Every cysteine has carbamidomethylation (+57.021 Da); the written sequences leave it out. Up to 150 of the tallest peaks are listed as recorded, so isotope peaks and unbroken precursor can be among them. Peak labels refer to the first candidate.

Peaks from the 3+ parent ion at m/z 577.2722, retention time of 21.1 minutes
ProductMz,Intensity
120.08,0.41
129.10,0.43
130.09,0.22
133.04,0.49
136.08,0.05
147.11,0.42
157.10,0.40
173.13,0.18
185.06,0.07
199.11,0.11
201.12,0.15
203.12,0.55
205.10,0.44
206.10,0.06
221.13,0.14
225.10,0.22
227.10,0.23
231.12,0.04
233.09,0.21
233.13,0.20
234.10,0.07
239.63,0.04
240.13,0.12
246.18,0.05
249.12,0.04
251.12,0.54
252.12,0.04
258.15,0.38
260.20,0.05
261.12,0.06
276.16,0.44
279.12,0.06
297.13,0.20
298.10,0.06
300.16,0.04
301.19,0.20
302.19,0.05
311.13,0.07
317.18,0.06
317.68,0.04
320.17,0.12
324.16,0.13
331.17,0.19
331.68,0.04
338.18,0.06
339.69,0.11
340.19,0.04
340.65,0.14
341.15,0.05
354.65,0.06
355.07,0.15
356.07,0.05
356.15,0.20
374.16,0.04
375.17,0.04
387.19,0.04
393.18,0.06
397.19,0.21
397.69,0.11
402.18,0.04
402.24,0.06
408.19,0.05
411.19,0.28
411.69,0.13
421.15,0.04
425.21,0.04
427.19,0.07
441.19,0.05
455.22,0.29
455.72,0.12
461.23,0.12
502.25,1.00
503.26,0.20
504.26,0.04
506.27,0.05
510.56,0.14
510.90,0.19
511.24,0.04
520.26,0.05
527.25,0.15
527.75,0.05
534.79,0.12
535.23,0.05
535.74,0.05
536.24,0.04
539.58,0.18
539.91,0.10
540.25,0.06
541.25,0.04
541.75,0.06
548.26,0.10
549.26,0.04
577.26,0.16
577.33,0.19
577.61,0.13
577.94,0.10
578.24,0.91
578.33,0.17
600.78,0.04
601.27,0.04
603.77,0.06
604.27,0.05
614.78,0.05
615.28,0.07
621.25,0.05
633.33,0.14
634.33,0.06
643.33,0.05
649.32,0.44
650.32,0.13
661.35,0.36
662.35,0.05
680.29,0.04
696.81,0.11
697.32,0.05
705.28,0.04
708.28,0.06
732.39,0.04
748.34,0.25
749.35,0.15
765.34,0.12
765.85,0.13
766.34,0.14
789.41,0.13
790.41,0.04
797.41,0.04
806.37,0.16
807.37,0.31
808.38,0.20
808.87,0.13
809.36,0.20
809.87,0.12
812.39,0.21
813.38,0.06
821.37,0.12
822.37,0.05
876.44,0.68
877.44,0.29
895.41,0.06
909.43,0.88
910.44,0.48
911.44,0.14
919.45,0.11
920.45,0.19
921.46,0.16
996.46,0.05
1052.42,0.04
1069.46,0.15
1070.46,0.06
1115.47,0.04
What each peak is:
- 502.25: y4
- 909.43: y7
- 133.04: immonium C(cam)
- 910.44: y7 isotope
- 276.16: y2
- 649.32: y5
- 129.10: y1-H2O
- 147.11: y1
- 120.08: immonium F
- 258.15: y2-H2O
- 661.35: b6
- 455.22: y7^2
- 411.19: b7^2
- 227.10: int(PE)
- 225.10: int(SH)
- 130.09: y1-NH3
- 812.39: y6
- 233.13: int(PY-CO)
- 503.26: y4 isotope
- 356.15: int(PEE)
- 331.17: b6^2
- 510.90: y12^3 isotope
- 539.58: y13^3
- 173.13: a2
- 201.12: b2
- 1069.46: y8
- 911.44: y7 2nd isotope
- 766.34: y12^2 2nd isotope
- 510.56: y12^3
- 411.69: b7^2 isotope
- 324.16: int(HSV)
- 765.85: y12^2 isotope
- 650.32: y5 isotope
- 821.37: b7
- 765.34: y12^2
- 461.23: int(HSVH)
- 320.17: b3-H2O
- 455.72: y7^2 isotope
- 199.11: int(PE-CO)
- 696.81: y11^2
- 539.91: y13^3 isotope
- 615.28: b10^2 isotope
- 298.10: int(HC)
- 1070.46: y8 isotope
- 813.38: y6 isotope
- 338.18: b3
- 540.25: y13^3 2nd isotope
- 261.12: int(PY)
- 603.77: y9^2
- 697.32: y11^2 isotope
- 136.08: immonium Y
- 614.78: b10^2
- 662.35: b6 isotope
- 506.27: b5-H2O
- 535.23: y8^2
- 604.27: y9^2 isotope
- 822.37: b7 isotope
- 408.19: int(PYF)
- 535.74: y8^2 isotope
- 643.33: b6-H2O
- 402.18: b7-H2O^2
- 511.24: y12^3 2nd isotope
- 331.68: b6^2 isotope
- 536.24: y8^2 2nd isotope
- 425.21: b4
- 387.19: y3-H2O
- 421.15: int(CPY)
- 504.26: y4 2nd isotope
Top candidate: ISHSVHCPYFPEEK (confidence 99%)
Elemental formula: C78H112N20O23S; Monoisotopic mass: 1728.7930 Da; Error: +1.0 ppm; Intensity explained: 53%; Backbone bonds with an ion: 12 of 13; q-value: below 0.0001; Protein: J domain-containing protein (NEZAVI_LOCUS112, A0A9P0H175); Protein's organism: Nezara viridula; Observed mass: 1728.795 Da

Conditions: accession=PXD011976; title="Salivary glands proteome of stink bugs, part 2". Sample species: Nezara viridula. Recorded for this sample: material: salivary glands; sex and stage: mature female; extract: soluble protein extract, trypsin digest. Cleavage enzyme: trypsin. The instrument used was Q Exactive Plus.